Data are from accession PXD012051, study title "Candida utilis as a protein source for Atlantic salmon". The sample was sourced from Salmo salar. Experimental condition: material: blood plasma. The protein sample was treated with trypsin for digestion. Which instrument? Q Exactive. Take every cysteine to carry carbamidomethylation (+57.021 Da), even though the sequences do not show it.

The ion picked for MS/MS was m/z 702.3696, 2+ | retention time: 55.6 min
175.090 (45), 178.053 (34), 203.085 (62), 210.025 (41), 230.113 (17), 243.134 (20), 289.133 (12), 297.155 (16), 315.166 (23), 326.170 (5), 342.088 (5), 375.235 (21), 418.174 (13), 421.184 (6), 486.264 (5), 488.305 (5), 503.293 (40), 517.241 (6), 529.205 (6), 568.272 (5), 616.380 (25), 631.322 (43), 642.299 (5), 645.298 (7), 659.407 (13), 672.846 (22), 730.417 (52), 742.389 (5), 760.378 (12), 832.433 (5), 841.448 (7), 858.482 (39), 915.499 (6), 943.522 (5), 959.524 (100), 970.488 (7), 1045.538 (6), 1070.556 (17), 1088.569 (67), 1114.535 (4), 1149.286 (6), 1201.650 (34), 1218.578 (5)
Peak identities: y8 959.524; y9 1088.569; b2 203.085; y6 730.417; a2 175.090; y4 503.293; y7 858.482; y10 1201.650; y5 616.380; y3 375.235; int(LE) 243.134; y9-H2O 1070.556; int(TQ) 230.113; y7-NH3 841.448; y4-NH3 486.264
Peptide matches:
* AMLETQNIQTVR (prob. 99%)
PTMs: none | Theoretical neutral mass: 1402.7238 Da | Error: +0.6 ppm | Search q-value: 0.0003 | Species: Salmo salar